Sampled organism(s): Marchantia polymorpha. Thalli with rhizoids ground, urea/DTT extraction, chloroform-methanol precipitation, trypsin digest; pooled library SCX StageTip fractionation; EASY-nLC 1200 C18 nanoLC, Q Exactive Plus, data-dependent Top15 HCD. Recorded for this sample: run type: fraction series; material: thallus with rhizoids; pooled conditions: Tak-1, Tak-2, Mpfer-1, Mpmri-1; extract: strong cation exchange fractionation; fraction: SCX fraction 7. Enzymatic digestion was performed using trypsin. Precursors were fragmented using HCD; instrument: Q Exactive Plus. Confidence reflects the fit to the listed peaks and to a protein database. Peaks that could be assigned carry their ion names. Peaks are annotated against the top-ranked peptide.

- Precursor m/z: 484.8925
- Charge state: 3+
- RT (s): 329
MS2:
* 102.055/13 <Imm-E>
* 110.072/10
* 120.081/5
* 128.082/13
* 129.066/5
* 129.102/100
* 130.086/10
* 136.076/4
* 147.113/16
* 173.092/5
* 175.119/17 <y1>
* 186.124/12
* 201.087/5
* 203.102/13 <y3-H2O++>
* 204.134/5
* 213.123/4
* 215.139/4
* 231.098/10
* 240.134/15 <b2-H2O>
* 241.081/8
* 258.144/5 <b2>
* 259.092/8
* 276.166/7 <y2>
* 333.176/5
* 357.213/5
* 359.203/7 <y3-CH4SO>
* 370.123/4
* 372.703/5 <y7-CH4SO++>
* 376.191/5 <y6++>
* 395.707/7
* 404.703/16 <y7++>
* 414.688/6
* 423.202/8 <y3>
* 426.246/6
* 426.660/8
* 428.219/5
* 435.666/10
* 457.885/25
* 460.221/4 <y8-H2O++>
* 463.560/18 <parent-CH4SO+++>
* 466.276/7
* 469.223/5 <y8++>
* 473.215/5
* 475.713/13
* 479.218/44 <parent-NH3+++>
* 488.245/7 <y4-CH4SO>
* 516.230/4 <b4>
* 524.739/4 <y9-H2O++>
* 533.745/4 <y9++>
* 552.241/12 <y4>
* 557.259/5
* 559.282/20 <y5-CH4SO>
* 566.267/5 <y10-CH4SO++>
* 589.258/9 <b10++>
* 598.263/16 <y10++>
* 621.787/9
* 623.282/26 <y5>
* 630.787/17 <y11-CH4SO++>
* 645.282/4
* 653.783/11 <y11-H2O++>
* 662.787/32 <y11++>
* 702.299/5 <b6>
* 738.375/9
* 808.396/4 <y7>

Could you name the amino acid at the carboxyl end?
Arginine (R)

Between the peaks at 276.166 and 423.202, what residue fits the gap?
Between the peaks lies a gap of 147.036, matching methionine (M) with oxidation, for which the residue mass is 147.035.

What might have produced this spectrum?
KEEEEGKAEM[Oxidation]TR (prob. 99%)

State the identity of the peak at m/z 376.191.
You are looking at y6++ at m/z 376.191, which corresponds to the last 6 residues (KAEMTR), charge 2+.

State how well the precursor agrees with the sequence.
Calculated m/z: 484.8927; error: -0.4 ppm.

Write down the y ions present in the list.
y1, y2, y3, y4, y5, y6, y7, y8, y9, y10 and y11.